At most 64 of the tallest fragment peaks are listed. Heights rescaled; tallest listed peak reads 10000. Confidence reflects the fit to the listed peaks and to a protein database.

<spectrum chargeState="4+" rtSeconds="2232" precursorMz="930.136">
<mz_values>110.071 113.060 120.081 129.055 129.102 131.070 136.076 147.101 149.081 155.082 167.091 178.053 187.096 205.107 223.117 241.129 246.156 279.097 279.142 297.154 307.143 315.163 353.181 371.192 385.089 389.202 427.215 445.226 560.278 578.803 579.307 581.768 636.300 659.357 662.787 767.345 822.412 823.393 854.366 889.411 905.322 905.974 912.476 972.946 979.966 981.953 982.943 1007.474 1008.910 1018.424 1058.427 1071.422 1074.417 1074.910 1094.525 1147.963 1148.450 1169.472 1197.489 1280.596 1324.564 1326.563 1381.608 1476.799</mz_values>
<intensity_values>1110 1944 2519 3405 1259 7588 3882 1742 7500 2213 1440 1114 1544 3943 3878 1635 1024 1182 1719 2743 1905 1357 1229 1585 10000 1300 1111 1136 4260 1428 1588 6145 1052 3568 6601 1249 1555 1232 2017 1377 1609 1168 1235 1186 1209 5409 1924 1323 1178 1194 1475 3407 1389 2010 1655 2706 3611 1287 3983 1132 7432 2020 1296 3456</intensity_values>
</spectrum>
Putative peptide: YDGPGQSHC[Carbamidomethyl]EC[Carbamidomethyl]K[Carbamidomethyl]EHYQNFVPGVGC[Carbamidomethyl]SMTDIC[Carbamidomethyl]K (long shot); else YDGPGQSHC[Carbamidomethyl]EC[Carbamidomethyl]KEH[Carbamidomethyl]YQNFVPGVGC[Carbamidomethyl]SMTDIC[Carbamidomethyl]K (long shot); else YDGPGQSH[Carbamidomethyl]C[Carbamidomethyl]EC[Carbamidomethyl]KEHYQNFVPGVGC[Carbamidomethyl]SMTDIC[Carbamidomethyl]K (long shot)
The doubt is over which residue is modified.
Measured neutral mass: 3716.515 Da
Matched peaks, assuming the first: immonium H = 110.071 | immonium F = 120.081 | y1-H2O = 129.102 | immonium Y = 136.076 | b2 = 279.097 | y2 = 307.143 | y5 = 636.300 | y12(2+) = 662.787 | y6 = 767.345 | y7 = 854.366 | y9 = 1071.422 | b17(2+) = 1074.417 | b17(2+) iso1 = 1074.910 | b18(2+) = 1147.963 | b19(2+) = 1197.489 | y12 = 1324.564

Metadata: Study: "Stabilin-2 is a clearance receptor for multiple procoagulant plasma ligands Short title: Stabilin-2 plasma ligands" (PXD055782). The sample was obtained from Homo sapiens. Conditions of this sample: material: cultured cells incubated with human plasma; treatment: human plasma and biotin (TurboID proximity labeling); extract: streptavidin pull-down of biotinylated proteins. The digest was prepared with trypsin. The fragmentation method was HCD, and the measurements were made on Q Exactive.